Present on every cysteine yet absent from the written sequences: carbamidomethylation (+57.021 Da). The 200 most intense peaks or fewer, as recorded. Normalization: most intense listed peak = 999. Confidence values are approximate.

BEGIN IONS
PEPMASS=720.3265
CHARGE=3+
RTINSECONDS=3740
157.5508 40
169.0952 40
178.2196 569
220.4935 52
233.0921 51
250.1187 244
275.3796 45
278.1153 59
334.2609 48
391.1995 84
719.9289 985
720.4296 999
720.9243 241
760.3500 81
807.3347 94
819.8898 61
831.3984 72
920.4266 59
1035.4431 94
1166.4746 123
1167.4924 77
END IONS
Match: NYIMTQK[+114.0429]MDLDEDTAEK (90%)
Mods: a diglycine remnant of ubiquitin on K7
Formula: C89H143N23O35S2
Calculated mass: 2157.9558 Da
Share of listed intensity explained: 18%
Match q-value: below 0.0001
Precursor neutral mass: 2157.958 Da
Order not shown by the fragments: N1-Y2, M4-K7, D11-K17
Fragment ions: {"250.1187": "a2", "278.1153": "b2", "391.1995": "b3", "807.3347": "y7", "920.4266": "y8", "1035.4431": "y9", "1166.4746": "y10"}

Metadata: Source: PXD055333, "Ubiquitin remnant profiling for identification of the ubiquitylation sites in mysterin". The sample was prepared from Homo sapiens. Enzymatic digestion was performed using trypsin. Peptides were fragmented with HCD and the spectra were recorded on Orbitrap Fusion Lumos.